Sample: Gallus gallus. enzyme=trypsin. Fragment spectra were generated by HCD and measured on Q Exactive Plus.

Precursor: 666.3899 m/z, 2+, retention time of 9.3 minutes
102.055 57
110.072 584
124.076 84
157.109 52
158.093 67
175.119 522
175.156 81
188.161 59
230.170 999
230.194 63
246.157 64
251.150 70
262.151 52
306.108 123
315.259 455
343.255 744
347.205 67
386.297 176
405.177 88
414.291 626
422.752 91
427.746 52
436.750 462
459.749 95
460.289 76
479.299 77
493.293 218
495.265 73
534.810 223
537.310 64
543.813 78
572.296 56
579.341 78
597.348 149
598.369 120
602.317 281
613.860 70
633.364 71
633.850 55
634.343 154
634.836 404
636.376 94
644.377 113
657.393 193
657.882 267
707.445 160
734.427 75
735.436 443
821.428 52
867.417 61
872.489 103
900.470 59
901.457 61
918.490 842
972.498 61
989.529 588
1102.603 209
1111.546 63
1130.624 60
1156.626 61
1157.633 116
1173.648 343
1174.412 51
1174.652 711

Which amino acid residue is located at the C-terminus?
Arginine, R.

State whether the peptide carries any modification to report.
Yes, it has a TMT 6/10/11-plex tag on the N-terminus.

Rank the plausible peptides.
[+229.1629]-LAPSHHLTAR
ID confidence: 99%
Could also be: nothing close

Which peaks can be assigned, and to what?
110.07 Imm-H | 157.11 y1-H2O | 158.09 y1-NH3 | 175.12 y1 | 230.17 intact tag | 246.16 y2 | 251.15 HL internal | 315.26 a1 | 343.26 b1 | 347.21 y3 | 386.30 a2 | 414.29 b2 | 427.75 b6-H2O^2 | 436.75 b6^2 | 459.75 y8^2 | 460.29 y4 | 493.29 b7^2 | 495.27 y9^2 | 534.81 b8-H2O^2 | 543.81 b8^2 | 572.30 PSHHL internal | 579.34 b9^2 | 597.35 y5 | 657.39 precursor-H2O^2 | 657.88 precursor-NH3^2 | 707.45 a5 | 735.44 b5 | 872.49 b6 | 901.46 y8-NH3 | 918.49 y8 | 972.50 y9-NH3 | 989.53 y9

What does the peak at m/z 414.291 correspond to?
Peak m/z 414.291 -> b2: the first 2 residues (LA), charge 1+.

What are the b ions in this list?
b1, b2, b5, b6, b7, b8 and b9.